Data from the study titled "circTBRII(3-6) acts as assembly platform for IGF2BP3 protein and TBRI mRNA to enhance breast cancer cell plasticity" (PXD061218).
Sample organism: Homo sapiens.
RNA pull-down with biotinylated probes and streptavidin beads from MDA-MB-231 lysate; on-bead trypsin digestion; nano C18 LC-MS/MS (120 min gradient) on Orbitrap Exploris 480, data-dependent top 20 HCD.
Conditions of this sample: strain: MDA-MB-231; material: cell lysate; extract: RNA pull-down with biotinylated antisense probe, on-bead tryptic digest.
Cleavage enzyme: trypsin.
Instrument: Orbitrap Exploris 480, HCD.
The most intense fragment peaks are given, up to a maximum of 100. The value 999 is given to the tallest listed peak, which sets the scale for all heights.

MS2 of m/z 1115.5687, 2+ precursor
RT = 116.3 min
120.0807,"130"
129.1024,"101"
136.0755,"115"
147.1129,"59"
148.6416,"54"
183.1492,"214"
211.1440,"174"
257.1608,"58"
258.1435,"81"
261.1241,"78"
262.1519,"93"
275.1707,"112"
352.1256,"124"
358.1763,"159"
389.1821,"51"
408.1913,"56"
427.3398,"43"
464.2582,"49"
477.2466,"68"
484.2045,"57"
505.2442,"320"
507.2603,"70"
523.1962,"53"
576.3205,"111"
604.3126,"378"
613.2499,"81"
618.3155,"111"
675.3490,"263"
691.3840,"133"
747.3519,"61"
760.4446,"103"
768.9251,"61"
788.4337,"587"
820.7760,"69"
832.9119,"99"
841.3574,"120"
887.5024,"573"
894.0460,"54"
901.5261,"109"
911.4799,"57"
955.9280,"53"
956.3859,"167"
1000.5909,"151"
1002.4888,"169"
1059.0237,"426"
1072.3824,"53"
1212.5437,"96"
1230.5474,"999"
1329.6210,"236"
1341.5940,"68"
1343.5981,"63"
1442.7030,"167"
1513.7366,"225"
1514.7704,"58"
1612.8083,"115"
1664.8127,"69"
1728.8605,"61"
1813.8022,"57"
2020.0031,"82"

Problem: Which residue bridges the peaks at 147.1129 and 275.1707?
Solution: The gap is 128.0578, which matches glutamine (Q), residue mass 128.0586.

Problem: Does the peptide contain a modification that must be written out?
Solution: Negative.

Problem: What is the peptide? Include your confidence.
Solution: IPPYFVALVPQEEELDDQK (firm)

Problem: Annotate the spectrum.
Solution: 1230.5474 is y10 | 788.4337 is b7 | 1059.0237 is y18 2+ | 604.3126 is PPYFV internal | 505.2442 is PPYF internal | 675.3490 is PPYFVA internal | 1329.6210 is y11 | 1513.7366 is y13 | 183.1492 is a2 | 211.1440 is b2 | 1442.7030 is y12 | 358.1763 is PPY internal | 1000.5909 is b9 | 691.3840 is PYFVAL internal | 120.0807 is Imm-F | 136.0755 is Imm-Y | 1612.8083 is b14 | 275.1707 is y2 | 618.3155 is y5 | 901.5261 is b8 | 760.4446 is a7 | 129.1024 is y1-H2O | 1212.5437 is y10-H2O | 2020.0031 is y17 | 613.2499 is PQEEE internal | 258.1435 is y2-NH3 | 261.1241 is PY internal | 507.2603 is PYFV internal | 747.3519 is y6 | 147.1129 is y1 | 257.1608 is y2-H2O | 484.2045 is PQEE internal | 408.1913 is PYF internal

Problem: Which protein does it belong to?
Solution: X-ray repair cross-complementing protein 6 (XRCC6, P12956), residues 406 to 424.

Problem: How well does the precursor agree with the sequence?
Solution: Calculation gives m/z 1115.5675, hence an error of +1.0 ppm.

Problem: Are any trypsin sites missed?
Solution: No.

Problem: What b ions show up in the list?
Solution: b2, b7, b8, b9 and b14.